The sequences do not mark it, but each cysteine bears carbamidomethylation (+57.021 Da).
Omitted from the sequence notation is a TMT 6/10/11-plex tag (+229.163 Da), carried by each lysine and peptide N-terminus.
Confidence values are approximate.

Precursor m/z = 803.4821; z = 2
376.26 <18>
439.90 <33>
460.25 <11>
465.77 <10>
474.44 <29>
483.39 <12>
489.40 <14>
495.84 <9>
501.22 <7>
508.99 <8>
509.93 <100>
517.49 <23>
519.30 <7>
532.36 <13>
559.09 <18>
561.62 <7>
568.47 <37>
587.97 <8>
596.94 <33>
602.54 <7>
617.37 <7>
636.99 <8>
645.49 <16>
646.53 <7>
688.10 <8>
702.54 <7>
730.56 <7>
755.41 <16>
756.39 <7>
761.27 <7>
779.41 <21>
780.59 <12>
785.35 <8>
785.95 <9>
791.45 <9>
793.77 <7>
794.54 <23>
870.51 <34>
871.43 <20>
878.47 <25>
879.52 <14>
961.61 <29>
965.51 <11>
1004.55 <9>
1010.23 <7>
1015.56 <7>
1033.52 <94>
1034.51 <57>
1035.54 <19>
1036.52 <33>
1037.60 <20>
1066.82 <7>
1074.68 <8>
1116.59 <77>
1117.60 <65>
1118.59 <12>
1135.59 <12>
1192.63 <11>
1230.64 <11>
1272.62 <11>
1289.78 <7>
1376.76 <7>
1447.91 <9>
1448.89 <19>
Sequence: SSQIGSSQLLK
Reliability: 0.99
Elemental formula: C64[13C]8H126N16[15N]2O22
Calculated mass: 1604.9503 Da
Intensity explained: 15%
Bond coverage: 8 of 10
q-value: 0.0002
From protein: KAT8 regulatory NSL complex subunit 3 (KANSL3, Q9P2N6)
Location: 554-564
Organism: Homo sapiens
Order not fixed by the main ion series: S2-Q3
Fragment matches:
376.26 <18> "y1 or a2"
439.90 <33> "none"
460.25 <11> "none"
465.77 <10> "none"
474.44 <29> "none"
483.39 <12> "none"
489.40 <14> "y2"
495.84 <9> "none"
501.22 <7> "none"
508.99 <8> "none"
509.93 <100> "none"
517.49 <23> "none"
519.30 <7> "none"
532.36 <13> "b3"
559.09 <18> "none"
561.62 <7> "none"
568.47 <37> "none"
587.97 <8> "none"
596.94 <33> "none"
602.54 <7> "y3"
617.37 <7> "a4"
636.99 <8> "none"
645.49 <16> "b4 or y10++"
646.53 <7> "none"
688.10 <8> "none"
702.54 <7> "b5"
730.56 <7> "y4"
755.41 <16> "none"
756.39 <7> "none"
761.27 <7> "none"
779.41 <21> "none"
780.59 <12> "none"
785.35 <8> "none"
785.95 <9> "none"
791.45 <9> "none"
793.77 <7> "none"
794.54 <23> "p-H2O++"
870.51 <34> "none"
871.43 <20> "none"
878.47 <25> "none"
879.52 <14> "none"
961.61 <29> "y7"
965.51 <11> "none"
1004.55 <9> "b8"
1010.23 <7> "none"
1015.56 <7> "none"
1033.52 <94> "none"
1034.51 <57> "none"
1035.54 <19> "none"
1036.52 <33> "none"
1037.60 <20> "none"
1066.82 <7> "none"
1074.68 <8> "y8"
1116.59 <77> "none"
1117.60 <65> "none"
1118.59 <12> "none"
1135.59 <12> "none"
1192.63 <11> "none"
1230.64 <11> "b10"
1272.62 <11> "none"
1289.78 <7> "y10"
1376.76 <7> "none"
1447.91 <9> "none"
1448.89 <19> "none"

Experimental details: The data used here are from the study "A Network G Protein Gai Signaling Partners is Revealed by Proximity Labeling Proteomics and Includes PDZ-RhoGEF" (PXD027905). Derived from Homo sapiens. Protein cleavage by trypsin. MS/MS on Orbitrap Fusion, fragmentation by CID. Low-resolution MS/MS; allow 0.5 m/z on fragment masses.